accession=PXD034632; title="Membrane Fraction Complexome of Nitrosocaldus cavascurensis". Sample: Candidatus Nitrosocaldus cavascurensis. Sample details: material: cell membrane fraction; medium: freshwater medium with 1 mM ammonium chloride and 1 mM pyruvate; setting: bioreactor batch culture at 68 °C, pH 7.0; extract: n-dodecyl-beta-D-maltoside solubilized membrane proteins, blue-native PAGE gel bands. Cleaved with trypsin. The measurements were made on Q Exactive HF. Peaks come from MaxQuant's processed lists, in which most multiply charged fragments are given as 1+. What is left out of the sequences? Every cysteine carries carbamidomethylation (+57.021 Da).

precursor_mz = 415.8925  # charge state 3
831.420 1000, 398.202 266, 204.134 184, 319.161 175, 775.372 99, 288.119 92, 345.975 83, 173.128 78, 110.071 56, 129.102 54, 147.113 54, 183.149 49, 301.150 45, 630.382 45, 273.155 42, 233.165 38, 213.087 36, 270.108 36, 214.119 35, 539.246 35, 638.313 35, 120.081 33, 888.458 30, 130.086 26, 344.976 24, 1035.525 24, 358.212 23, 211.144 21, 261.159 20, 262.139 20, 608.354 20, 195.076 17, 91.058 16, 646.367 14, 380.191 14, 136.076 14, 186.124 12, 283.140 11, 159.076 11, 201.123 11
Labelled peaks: y1 (147.113) | y2 (262.139) | y4 (539.246) | y5 (638.313) | y6 (775.372) | y7 (888.458) | y8 (1035.525) | b2 (211.144) | b3 (358.212) | b5 (608.354) | y1-H2O (129.102) | y1-NH3 (130.086) | a2 (183.149) | Imm-H (110.071) | Imm-F (120.081) | Imm-Y (136.076)
Putative peptide: PLFIHVNYDK
P(correct): 0.99
Precursor error: +0.3 ppm; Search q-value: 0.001; Source protein: ABC-type phosphate transport system, periplasmic component (sphX, A0A2K5ATA2); Organism: Candidatus Nitrosocaldus; Residues the ladder does not order: P1-L2, N7-Y8